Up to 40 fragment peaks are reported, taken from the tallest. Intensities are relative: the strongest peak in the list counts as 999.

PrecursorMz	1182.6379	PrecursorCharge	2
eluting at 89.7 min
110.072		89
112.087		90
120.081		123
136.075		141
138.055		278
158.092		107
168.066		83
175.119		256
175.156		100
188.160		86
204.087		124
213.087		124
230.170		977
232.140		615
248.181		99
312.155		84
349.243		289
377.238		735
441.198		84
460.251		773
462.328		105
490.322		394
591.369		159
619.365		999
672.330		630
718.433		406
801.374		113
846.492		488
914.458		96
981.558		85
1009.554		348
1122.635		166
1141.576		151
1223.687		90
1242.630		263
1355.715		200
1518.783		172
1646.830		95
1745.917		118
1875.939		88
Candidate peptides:
1. (+229.16)-FLEVQYLTGGLIEPDVEGR (confidence 0.99)
PTMs: a TMT 6/10/11-plex tag on the N-terminus; Elemental formula: C105[13C]4H171N24[15N]O33; Theoretical neutral mass: 2363.2576 Da; Explained intensity: 91%; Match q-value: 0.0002; Protein match: Plectin b (plecb, A0A669E617); Species: Oreochromis niloticus; Order taken from the database: G9-L11, P14-D15, V16-E17
Peak annotations: 175.119 (y1), 232.140 (y2), 460.251 (y4), 672.330 (y6), 801.374 (y7), 914.458 (y8), 1141.576 (y11), 1242.630 (y12), 1355.715 (y13), 1518.783 (y14), 1646.830 (y15), 1745.917 (y16), 377.238 (b1), 490.322 (b2), 619.365 (b3), 718.433 (b4), 846.492 (b5), 1009.554 (b6), 1122.635 (b7), 1223.687 (b8), 158.092 (y1-NH3), 349.243 (a1), 462.328 (a2), 591.369 (a3), 981.558 (a6), 213.087 (int. PD), 312.155 (int. PDV), 441.198 (int. EPDV), 112.087 (imm R-NH3), 120.081 (imm F), 136.075 (imm Y), 230.170 (cleaved tag)

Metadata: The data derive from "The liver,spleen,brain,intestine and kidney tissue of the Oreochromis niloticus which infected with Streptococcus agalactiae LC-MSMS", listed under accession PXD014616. Source organism: Oreochromis niloticus niloticus. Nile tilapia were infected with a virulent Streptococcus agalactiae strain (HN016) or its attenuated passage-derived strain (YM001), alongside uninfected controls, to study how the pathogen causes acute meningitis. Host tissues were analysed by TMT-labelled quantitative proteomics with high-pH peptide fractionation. Experimental condition: fraction: 10. The digest was prepared with trypsin. Tandem mass spectra were obtained on Q Exactive by means of HCD fragmentation.